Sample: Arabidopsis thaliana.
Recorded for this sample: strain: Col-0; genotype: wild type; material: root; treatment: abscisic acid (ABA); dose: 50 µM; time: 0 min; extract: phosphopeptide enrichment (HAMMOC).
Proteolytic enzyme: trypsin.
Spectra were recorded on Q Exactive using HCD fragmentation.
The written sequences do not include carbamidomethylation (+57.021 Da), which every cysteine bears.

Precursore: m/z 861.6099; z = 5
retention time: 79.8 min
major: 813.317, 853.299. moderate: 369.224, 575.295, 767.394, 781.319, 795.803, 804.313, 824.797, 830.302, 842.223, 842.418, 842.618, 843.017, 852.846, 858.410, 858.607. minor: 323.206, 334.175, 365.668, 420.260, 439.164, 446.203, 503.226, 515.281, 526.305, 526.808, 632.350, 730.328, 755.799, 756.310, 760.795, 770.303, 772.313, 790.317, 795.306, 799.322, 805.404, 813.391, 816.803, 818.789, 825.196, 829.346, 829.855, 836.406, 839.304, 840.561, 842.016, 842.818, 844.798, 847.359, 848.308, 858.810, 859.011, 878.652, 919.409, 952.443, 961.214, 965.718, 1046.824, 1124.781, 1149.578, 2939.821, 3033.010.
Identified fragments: 369.224 y3, 730.328 y6, 365.668 y6 2+, 1149.578 y10, 575.295 y10 2+, 446.203 b5, 503.226 b6, 632.350 y6-H3PO4, 526.305 y10-H3PO4 2+, 842.016 parent-H3PO4 5+, 526.808 y10-H3PO4 2+ isotope, 842.223 parent-H3PO4 5+ isotope, 842.418 parent-H3PO4 5+ 2nd isotope, 842.618 parent-H3PO4 5+ 3rd isotope
Plausible peptides: {"AGGPYGGQQQYWQQQNASRPSDNHVVTSLPPPKPPS(+79.97)PPR": 0.60}